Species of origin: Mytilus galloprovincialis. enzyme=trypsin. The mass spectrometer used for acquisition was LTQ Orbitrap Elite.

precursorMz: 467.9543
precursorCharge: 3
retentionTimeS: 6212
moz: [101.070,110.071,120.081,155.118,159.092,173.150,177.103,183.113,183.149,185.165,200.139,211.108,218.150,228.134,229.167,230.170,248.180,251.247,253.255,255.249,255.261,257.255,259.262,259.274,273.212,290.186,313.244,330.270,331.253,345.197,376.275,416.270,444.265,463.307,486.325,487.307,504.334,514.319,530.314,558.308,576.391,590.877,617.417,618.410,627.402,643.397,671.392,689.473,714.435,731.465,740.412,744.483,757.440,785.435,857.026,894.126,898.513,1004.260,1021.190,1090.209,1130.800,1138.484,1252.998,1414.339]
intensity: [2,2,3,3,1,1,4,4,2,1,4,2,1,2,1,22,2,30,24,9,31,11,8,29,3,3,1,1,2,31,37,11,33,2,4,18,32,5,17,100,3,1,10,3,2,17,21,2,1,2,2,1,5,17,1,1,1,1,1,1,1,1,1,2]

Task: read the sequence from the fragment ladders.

The neutral mass is 1400.841 Da for the 3+ precursor at m/z 467.9543.

In the y series, reading runs from the C-terminus and begins at water plus a proton (19.018):
y1 376.275: +357.257 = K(+229.16)
y2 504.334: +128.059 = Q
y3 617.417: +113.083 = L/I
y4 731.465: +114.048 = N
End of the y ladder to MH+: 670.38 = residues not identified by this step

With a proton (1.007) as the starting point, the b ladder from the N-terminus reads:
b1 345.197: +344.190 = D with the terminal +229.16
b2 444.265: +99.068 = V
b3 558.308: +114.043 = N
b4 671.392: +113.084 = L/I
b5 785.435: +114.043 = N
b6 898.513: +113.078 = L/I
End of the b ladder to MH+ - H2O: 485.32 = a gap, perhaps K(+229.16) + Q

The spectrum is assigned to (+229.16)-DVNLNIQK(+229.16), calculated mass 1400.839 Da. The masses do not tell L from I, so that choice is not read from the ladders.

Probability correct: 99%
Assigned peaks:
- 101.07: immonium Q
- 200.14: int(NL-28)
- 228.13: int(NL)
- 230.17: intact tag
- 345.20: b1
- 376.28: y1
- 416.27: a2
- 444.27: b2
- 486.33: y2-18
- 487.31: y2-17
- 504.33: y2
- 530.31: a3
- 558.31: b3
- 617.42: y3
- 643.40: a4
- 671.39: b4
- 714.44: y4-17
- 731.47: y4
- 757.44: a5
- 785.44: b5
- 898.51: b6